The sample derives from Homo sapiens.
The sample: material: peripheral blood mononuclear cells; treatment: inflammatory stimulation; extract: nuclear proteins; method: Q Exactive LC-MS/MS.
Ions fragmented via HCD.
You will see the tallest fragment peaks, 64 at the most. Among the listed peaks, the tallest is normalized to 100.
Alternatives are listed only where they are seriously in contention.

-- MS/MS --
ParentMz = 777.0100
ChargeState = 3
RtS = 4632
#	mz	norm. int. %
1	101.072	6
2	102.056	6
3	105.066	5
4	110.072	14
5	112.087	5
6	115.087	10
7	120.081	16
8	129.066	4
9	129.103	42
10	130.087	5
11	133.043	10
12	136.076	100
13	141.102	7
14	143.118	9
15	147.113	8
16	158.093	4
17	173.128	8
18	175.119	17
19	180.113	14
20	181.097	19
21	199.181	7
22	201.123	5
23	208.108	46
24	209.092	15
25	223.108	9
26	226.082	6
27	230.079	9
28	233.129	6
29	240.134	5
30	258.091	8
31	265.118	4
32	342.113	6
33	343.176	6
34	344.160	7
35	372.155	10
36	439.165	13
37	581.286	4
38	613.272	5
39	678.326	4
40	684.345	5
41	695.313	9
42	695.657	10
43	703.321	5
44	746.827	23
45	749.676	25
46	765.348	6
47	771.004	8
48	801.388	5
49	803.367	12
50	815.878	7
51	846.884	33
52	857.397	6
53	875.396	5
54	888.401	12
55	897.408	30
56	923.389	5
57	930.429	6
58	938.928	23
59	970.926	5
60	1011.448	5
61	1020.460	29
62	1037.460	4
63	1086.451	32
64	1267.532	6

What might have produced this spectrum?
1. QPYM[Oxidation]TSISYRPAC[Carbamidomethyl]YRPC[Carbamidomethyl]Y	very high, 99%

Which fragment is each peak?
{"y2": 342.113, "y3": 439.165, "y8": 1086.451, "y11^2+": 746.827, "y12^2+": 803.367, "y13^2+": 846.884, "y14^2+": 897.408, "y15^2+": 970.926, "y9-17^2+": 613.272, "y14-18^2+": 888.401, "y15-64^2+": 938.928, "b2-18": 208.108, "b2-17": 209.092, "b3-17": 372.155, "a1": 101.072, "precursor-18^3+": 771.004, "internal SI-28": 173.128, "internal SI": 201.123, "internal PC[Carbamidomethyl]": 258.091, "imm. R-17": 112.087, "imm. C(cam)": 133.043, "imm. Y": 136.076}

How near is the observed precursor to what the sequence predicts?
Against the calculated m/z of 777.0115, the error is -1.9 ppm.

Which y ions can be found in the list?
y2, y3, y8, y11, y12, y13, y14 and y15.

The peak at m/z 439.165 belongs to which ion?
m/z 439.165: y3, the last 3 residues (PCY), charge 1+.

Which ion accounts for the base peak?
The identity of the m/z 136.076 peak is imm. Y: the immonium ion of tyrosine.